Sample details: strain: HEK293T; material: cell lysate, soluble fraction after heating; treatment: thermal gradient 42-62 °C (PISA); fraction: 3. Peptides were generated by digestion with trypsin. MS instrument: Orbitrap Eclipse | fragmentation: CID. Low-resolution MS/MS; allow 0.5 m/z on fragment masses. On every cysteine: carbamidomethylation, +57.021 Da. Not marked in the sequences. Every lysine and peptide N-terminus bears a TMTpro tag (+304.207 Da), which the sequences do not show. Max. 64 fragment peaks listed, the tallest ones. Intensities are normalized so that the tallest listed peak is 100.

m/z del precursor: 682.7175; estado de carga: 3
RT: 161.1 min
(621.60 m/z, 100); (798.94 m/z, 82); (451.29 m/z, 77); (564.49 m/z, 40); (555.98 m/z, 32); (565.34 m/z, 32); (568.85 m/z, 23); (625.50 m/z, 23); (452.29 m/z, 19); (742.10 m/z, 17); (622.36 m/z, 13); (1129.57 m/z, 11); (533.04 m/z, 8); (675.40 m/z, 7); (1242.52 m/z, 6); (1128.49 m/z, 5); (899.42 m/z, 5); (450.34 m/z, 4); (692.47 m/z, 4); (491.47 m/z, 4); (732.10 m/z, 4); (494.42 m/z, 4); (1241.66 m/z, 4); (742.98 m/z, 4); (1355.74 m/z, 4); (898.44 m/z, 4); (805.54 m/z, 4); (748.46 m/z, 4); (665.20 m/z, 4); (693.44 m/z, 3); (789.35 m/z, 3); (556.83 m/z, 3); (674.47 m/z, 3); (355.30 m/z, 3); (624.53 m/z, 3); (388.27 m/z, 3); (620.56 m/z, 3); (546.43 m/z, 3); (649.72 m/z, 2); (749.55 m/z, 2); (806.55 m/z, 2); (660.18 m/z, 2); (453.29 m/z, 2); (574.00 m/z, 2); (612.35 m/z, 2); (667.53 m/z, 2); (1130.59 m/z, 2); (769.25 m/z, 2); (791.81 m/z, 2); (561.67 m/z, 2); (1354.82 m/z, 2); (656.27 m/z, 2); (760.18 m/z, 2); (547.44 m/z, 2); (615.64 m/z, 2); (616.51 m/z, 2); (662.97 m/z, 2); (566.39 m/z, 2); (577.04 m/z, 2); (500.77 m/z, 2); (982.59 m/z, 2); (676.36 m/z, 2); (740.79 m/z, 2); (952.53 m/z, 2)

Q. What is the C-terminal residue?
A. K, lysine.

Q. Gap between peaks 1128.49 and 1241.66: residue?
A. The step is 113.17; leucine or isoleucine (L/I) has residue mass 113.08 and matches it.

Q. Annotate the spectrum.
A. y(1) (451.29) | y(2) (564.49) | y(3) (692.47) | y(4) (805.54) | b(4) (898.44) | b(6) (1128.49) | b(7) (1241.66) | b(7)^2 (621.60) | b(9)^2 (742.10) | y(2)-H2O (546.43) | y(3)-H2O (674.47) | y(3)-NH3 (675.40) | b(6)-H2O^2 (555.98) | b(7)-H2O^2 (612.35) | y(1) isotope (452.29) | y(3)-NH3 isotope (676.36) | y(4) isotope (806.55)

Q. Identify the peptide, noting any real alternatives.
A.
1. DYWETELLQLK, probability 99%

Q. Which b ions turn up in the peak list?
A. b4, b6, b7 and b9.

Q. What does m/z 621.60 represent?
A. Peak at m/z 621.60, assigned b(7)^2: the first 7 residues (DYWETEL), charge 2+.

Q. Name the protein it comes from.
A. Calcium-binding and coiled-coil domain-containing protein 2 (CALCOCO2, Q13137), residues 203 to 213.

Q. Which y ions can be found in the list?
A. y1, y2, y3 and y4.